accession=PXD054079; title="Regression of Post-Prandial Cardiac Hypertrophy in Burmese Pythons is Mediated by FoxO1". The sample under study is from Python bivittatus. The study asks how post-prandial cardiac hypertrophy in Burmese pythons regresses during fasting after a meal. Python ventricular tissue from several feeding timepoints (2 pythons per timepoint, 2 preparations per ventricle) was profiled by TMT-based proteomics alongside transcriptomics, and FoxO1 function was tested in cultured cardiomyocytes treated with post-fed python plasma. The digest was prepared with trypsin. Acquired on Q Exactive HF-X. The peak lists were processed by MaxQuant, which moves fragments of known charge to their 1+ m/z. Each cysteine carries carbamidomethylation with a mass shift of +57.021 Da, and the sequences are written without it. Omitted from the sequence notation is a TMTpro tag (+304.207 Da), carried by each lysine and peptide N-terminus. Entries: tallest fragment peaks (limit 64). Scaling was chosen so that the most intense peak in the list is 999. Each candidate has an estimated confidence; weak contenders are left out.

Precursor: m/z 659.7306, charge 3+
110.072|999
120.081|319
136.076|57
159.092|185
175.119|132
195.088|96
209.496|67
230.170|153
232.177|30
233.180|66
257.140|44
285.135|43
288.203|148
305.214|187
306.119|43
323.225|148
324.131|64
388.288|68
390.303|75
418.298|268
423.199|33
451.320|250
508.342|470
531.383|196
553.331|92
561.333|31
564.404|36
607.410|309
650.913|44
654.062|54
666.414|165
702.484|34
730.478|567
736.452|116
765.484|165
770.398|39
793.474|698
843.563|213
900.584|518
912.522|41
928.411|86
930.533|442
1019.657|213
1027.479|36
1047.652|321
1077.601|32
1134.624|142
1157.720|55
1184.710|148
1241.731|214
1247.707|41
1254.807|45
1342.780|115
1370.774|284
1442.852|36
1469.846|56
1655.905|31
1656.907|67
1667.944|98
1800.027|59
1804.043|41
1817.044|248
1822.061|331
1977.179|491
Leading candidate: LLQALGFHGEVGK
Certainty: 0.99
Other contenders: -
Modifications: only the fixed ones
Calculated monoisotopic mass: 1976.1704 Da
Mass error: -0.2 ppm
Explained intensity: 75%
Bond coverage: 11 of 12
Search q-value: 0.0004
Taxon: Python bivittatus
Precursor neutral mass: 1976.170 Da
Marked peaks: [(110.072, "imm H"), (120.081, "imm F"), (195.088, "internal HG"), (257.140, "internal FH-CO"), (285.135, "internal FH"), (305.214, "cleaved tag"), (306.119, "internal HGE-H2O"), (324.131, "internal HGE"), (390.303, "a1"), (418.298, "b1"), (423.199, "internal HGEV"), (451.320, "y1"), (508.342, "y2"), (531.383, "b2"), (607.410, "y3"), (654.062, "prec-NH3^3"), (702.484, "a4"), (730.478, "b4"), (736.452, "y4"), (793.474, "y5"), (843.563, "b5"), (900.584, "b6"), (912.522, "y6-H2O"), (930.533, "y6"), (1019.657, "a7"), (1047.652, "b7"), (1077.601, "y7"), (1134.624, "y8"), (1184.710, "b8"), (1241.731, "b9"), (1247.707, "y9"), (1342.780, "a10"), (1370.774, "b10"), (1469.846, "b11"), (1977.179, "prec")]